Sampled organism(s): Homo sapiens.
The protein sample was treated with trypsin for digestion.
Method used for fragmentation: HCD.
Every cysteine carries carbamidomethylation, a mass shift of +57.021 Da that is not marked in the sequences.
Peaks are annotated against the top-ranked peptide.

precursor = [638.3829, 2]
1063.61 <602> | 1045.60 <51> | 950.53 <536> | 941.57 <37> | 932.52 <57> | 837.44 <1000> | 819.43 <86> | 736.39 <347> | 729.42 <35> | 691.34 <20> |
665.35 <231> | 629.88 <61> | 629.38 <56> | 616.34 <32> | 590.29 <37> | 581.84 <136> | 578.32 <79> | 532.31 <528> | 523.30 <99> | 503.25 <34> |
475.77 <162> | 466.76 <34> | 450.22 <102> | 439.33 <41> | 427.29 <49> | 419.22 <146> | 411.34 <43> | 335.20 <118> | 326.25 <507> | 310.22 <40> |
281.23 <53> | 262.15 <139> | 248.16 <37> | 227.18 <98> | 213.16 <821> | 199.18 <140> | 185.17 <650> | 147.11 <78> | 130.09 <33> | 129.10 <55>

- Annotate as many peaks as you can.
  y1-H2O (129.10), y1-NH3 (130.09), y1 (147.11), a2 (185.17), int(LL-CO) (199.18), b2 (213.16), int(LL) (227.18), y2 (248.16), b3 (326.25), y3 (335.20), a4 (411.34), y8²⁺ (419.22), int(VLLT) (427.29), b4 (439.33), y4 (450.22), y9-H2O²⁺ (466.76), y9²⁺ (475.77), y10-H2O²⁺ (523.30), y10²⁺ (532.31), y5 (578.32), y11²⁺ (581.84), precursor-H2O²⁺ (629.38), precursor-H2O²⁺+i (629.88), y6 (665.35), y7 (736.39), y8-H2O (819.43), y8 (837.44), y9-H2O (932.52), b9 (941.57), y9 (950.53), y10-H2O (1045.60), y10 (1063.61)

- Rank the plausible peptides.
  {"LVLLTASKDSTK": 0.99}